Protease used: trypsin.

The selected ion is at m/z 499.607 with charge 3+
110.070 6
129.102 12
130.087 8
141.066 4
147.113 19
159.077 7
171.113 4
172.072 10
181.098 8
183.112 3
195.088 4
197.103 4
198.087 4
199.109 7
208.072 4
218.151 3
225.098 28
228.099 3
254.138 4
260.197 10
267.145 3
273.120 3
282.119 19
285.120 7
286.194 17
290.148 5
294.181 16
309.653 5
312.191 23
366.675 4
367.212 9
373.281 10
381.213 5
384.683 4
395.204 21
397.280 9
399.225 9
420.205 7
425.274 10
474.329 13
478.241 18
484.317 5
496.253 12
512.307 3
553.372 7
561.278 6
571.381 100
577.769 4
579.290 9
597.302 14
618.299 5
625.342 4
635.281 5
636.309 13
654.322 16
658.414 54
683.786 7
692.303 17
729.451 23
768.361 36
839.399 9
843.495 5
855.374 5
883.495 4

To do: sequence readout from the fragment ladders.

Since the precursor at m/z 499.607 has charge 3+, its neutral mass is 1495.799 Da.

The y-ion series, read from the C-terminus, with a start of 19.018 (water plus a proton):
y1 147.113: +128.095 = K
y2 260.197: +113.084 = L/I
y3 373.281: +113.084 = L/I
y4 474.329: +101.048 = T
y5 571.381: +97.052 = P
y6 658.414: +87.033 = S
y7 729.451: +71.037 = A
y8 843.495: +114.044 = N
Beyond the last y ion, up to the whole peptide (MH+): 653.31 = an unassigned stretch

b series, N-terminal end first, starting from the mass of a proton (1.007):
b2 225.098: +224.091 = maybe H + S; order not shown
b3 282.119: +57.021 = G
b4 395.204: +113.085 = L/I
b5 496.253: +101.049 = T
b6 597.302: +101.049 = T
b7 654.322: +57.020 = G
b8 768.361: +114.039 = N
b9 839.399: +71.038 = A

Sequence with mass gaps: [gap 224.091]GLTTGNASPTLLK. L = Leu or Ile.

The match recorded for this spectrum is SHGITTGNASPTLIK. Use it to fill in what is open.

224.091: SH, 224.091 by calculation
Whole peptide: calculated 1495.799 Da, measured 1495.799.

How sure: 99%
Annotation: 147.113 = y(1) | 260.197 = y(2) | 373.281 = y(3) | 474.329 = y(4) | 571.381 = y(5) | 286.194 = y(5)^2+ | 658.414 = y(6) | 729.451 = y(7) | 843.495 = y(8) | 225.098 = b(2) | 282.119 = b(3) | 395.204 = b(4) | 496.253 = b(5) | 597.302 = b(6) | 654.322 = b(7) | 768.361 = b(8) | 384.683 = b(8)^2+ | 839.399 = b(9) | 420.205 = b(9)^2+ | 129.102 = y(1)-H2O | 130.087 = y(1)-NH3 | 553.372 = y(5)-H2O | 883.495 = y(9)-NH3 | 478.241 = b(5)-H2O | 579.290 = b(6)-H2O | 290.148 = b(6)-H2O^2+ | 636.309 = b(7)-H2O | 197.103 = a(2) | 367.212 = a(4) | 141.066 = int. TG-H2O | 159.077 = int. TG | 171.113 = int. GI | 172.072 = int. GN | 181.098 = int. PT-H2O | 195.088 = int. HG | 199.109 = int. PT | 273.120 = int. TGN | 294.181 = int. PTL-H2O | 312.191 = int. PTL | 399.225 = int. SPTL | 425.274 = int. PTLI | 110.070 = imm(H)